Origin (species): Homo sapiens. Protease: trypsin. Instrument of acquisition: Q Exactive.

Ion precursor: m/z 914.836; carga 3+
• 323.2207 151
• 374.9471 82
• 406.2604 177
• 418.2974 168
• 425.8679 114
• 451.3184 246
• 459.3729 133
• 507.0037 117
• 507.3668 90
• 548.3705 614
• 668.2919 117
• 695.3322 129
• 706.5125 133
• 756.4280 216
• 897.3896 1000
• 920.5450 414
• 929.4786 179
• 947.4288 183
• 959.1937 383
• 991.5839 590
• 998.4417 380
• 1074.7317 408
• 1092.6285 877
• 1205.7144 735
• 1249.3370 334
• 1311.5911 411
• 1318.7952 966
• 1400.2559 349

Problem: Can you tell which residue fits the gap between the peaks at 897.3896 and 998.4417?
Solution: The spacing of 101.0521 matches threonine (T), whose residue mass is 101.0477.

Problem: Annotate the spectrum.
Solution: 406.2604 b1 | 451.3184 y1 | 548.3705 y2 | 695.3322 b3 | 897.3896 b5 | 920.5450 y5 | 991.5839 y6 | 998.4417 b6 | 1092.6285 y7 | 1205.7144 y8 | 1311.5911 b9 | 1318.7952 y9

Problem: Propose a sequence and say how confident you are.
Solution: [+304.2071]-TC[+57.0215]ESDTLEALLLTASERPK[+304.2071] - 99%

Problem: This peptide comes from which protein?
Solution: UDP-glucose:glycoprotein glucosyltransferase 1 (UGGT1, Q9NYU2), residues 158 to 176.

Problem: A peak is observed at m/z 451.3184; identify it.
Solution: The m/z 451.3184 peak is y1, meaning the last residue (K), charge 1+.